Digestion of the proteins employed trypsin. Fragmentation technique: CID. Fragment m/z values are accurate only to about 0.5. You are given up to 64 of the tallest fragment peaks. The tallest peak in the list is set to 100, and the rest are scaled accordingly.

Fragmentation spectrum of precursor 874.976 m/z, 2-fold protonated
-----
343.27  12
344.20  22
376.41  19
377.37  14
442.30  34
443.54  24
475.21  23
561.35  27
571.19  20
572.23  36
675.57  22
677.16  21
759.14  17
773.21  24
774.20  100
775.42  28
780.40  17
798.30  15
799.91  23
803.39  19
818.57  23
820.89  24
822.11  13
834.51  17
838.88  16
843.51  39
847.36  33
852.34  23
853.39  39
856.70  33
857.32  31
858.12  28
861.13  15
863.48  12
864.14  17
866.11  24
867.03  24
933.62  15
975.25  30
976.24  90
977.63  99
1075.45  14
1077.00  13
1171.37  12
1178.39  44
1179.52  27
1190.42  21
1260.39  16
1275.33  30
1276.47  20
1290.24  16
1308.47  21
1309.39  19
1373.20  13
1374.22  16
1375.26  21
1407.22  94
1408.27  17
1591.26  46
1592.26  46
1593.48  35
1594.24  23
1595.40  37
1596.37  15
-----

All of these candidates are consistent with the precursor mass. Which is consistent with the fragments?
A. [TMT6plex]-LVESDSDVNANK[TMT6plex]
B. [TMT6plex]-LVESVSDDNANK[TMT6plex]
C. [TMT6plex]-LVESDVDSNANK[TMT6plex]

Candidate A.

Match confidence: 99%
Fragment ions: 343.27: b1, 442.30: b2, 561.35: y3, 571.19: b3, 773.21: b5, 774.20: y5, 866.11: p-H2O^2, 975.25: b7, 976.24: y7, 1171.37: b9-NH3, 1178.39: y9, 1179.52: y9 M+1